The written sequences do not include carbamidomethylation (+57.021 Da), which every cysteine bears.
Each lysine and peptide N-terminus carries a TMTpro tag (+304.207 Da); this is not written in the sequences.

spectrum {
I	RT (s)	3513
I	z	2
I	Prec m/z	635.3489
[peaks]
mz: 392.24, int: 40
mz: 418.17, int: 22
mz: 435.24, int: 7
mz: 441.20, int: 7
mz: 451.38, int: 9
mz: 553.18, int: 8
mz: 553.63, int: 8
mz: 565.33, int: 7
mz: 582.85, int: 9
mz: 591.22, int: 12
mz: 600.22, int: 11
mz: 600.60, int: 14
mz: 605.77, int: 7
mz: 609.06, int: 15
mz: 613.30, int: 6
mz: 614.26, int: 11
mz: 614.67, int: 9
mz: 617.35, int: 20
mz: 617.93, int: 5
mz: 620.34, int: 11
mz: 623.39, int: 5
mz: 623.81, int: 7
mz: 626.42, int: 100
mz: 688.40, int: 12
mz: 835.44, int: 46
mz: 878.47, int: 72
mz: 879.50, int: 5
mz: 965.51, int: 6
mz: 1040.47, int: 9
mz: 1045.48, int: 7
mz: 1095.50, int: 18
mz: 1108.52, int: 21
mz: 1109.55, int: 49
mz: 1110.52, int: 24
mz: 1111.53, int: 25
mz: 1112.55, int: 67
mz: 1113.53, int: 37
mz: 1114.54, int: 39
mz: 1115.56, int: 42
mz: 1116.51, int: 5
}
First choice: SPAGAFPYR (confidence 99%)
PTMs: only the fixed ones; Chemical formula: C53[13C]7H89N13[15N]2O15; Theoretical neutral mass: 1268.6838 Da; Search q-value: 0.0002; Protein's organism: Streptomyces formicae; Observed mass: 1268.683 Da
What each peak is: b1 = 392.24 | y3-NH3 = 418.17 | y3 = 435.24 | y4-NH3 = 565.33 | b4 = 617.35 | p-H2O++ = 626.42 | b5 = 688.40 | b6 = 835.44 | y8 = 878.47 | y8 iso1 = 879.50 | b8 = 1095.50

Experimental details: The sample was taken from Streptomyces formicae. Recorded for this sample: material: whole-cell biomass; medium: SFM agar; time: 5 days growth. Proteolysis: trypsin. Note that the data were acquired on Orbitrap Eclipse with CID fragmentation. The fragment scans are low resolution (about ±0.5 m/z).